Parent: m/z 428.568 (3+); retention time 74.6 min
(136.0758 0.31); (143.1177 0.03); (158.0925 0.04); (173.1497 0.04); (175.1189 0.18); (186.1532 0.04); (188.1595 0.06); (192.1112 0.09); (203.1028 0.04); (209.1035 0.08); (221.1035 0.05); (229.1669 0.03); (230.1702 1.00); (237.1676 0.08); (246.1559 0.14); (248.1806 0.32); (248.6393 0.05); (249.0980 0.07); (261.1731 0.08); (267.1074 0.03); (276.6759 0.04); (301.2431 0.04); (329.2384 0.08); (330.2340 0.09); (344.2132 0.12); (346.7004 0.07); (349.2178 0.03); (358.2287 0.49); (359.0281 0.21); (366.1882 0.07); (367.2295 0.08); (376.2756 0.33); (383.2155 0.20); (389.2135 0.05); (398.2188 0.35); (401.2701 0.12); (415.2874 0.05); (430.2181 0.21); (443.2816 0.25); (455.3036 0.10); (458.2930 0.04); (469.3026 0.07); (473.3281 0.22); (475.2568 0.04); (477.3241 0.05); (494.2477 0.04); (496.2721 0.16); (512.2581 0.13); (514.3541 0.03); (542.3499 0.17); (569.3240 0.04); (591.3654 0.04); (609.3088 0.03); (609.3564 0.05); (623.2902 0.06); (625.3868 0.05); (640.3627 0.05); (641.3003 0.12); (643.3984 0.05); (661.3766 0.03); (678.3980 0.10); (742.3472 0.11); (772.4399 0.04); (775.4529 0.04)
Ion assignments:
175.1189 y1
246.1559 y2
383.2155 y3
192.1112 y3 2+
512.2581 y4
641.3003 y5
742.3472 y6
358.2287 b1
542.3499 b3
643.3984 b4
772.4399 b5
158.0925 y1-NH3
366.1882 y3-NH3
494.2477 y4-H2O
623.2902 y5-H2O
625.3868 b4-H2O
330.2340 a1
401.2701 a2
514.3541 a3
230.1702 cleaved tag
Suggested sequence: (+229.16)-QALTEEHAR
Certainty: confident, 99%
Formula: C51[13C]4H91N16[15N]O18
Matched intensity: 43%
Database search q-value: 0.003
Protein's organism: Homo sapiens
Precursor neutral mass: 1282.682 Da
Peptide ends: one end was not made by the enzyme
Stretches of unproven order: A2-L3

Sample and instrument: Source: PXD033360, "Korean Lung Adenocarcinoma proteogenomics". This sample is of Homo sapiens origin. Experimental condition: material: lung tissue; clinical group: never-smoker lung adenocarcinoma without EGFR or ALK alteration; extract: tryptic peptides, high-pH reversed-phase fraction, global proteome; fraction: 18. Enzymatic digestion was performed using trypsin. Instrument used: Q Exactive. Fragmentation used: HCD.